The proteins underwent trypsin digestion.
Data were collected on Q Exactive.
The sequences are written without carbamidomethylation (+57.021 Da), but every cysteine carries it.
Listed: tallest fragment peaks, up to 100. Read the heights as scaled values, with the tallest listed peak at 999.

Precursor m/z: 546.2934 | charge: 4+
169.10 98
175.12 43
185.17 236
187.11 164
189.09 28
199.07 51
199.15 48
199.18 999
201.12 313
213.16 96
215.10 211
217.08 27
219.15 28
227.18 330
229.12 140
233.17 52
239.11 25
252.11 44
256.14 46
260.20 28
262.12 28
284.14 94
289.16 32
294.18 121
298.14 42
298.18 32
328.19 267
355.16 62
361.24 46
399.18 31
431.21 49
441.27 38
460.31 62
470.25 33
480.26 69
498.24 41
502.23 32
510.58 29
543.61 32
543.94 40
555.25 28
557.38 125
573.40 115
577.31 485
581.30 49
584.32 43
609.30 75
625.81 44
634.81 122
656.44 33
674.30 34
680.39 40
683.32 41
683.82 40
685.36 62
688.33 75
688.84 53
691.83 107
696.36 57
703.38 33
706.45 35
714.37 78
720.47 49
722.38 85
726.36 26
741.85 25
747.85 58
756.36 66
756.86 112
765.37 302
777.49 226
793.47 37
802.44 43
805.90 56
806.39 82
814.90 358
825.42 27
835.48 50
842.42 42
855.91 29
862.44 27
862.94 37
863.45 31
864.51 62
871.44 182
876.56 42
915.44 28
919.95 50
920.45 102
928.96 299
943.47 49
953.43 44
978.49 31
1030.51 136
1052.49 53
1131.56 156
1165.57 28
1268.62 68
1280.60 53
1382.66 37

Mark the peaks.
294.18 [y2]; 480.26 [y3]; 577.31 [y4]; 289.16 [y4++]; 714.37 [y5]; 842.42 [y6]; 943.47 [y7]; 1030.51 [y8]; 1131.56 [y9]; 1268.62 [y10]; 634.81 [y10++]; 1382.66 [y11]; 691.83 [y11++]; 765.37 [y12++]; 510.58 [y12+++]; 814.90 [y13++]; 543.61 [y13+++]; 871.44 [y14++]; 581.30 [y14+++]; 928.96 [y15++]; 978.49 [y16++]; 227.18 [b2]; 441.27 [b4]; 625.81 [y10-H2O++]; 683.32 [y11-NH3++]; 756.36 [y12-H2O++]; 756.86 [y12-NH3++]; 805.90 [y13-H2O++]; 806.39 [y13-NH3++]; 862.44 [y14-H2O++]; 862.94 [y14-NH3++]; 919.95 [y15-H2O++]; 920.45 [y15-NH3++]; 199.18 [a2]; 185.17 [internal IV-CO]; 187.11 [internal VD-CO]; 189.09 [internal TS]; 201.12 [internal DI-CO]; 213.16 [internal IV]; 215.10 [internal VD]; 229.12 [internal DI]; 239.11 [internal HT]; 252.11 [internal NH]; 256.14 [internal PW-CO]; 262.12 [internal FN]; 284.14 [internal PW]; 328.19 [internal IVD]; 399.18 [internal FNH]; 431.21 [internal PWF]; 498.24 [internal VFNH]; 543.94 [y13+++ 13C]; 683.82 [y11-NH3++ 13C]; 863.45 [y14-NH3++ 13C]

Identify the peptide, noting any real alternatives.
IIVDIVFNHTSTQHPWFK, 99%

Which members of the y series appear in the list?
y2, y3, y4, y5, y6, y7, y8, y9, y10, y11, y12, y13, y14, y15 and y16.

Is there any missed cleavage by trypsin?
None were missed.

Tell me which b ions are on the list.
b2 and b4.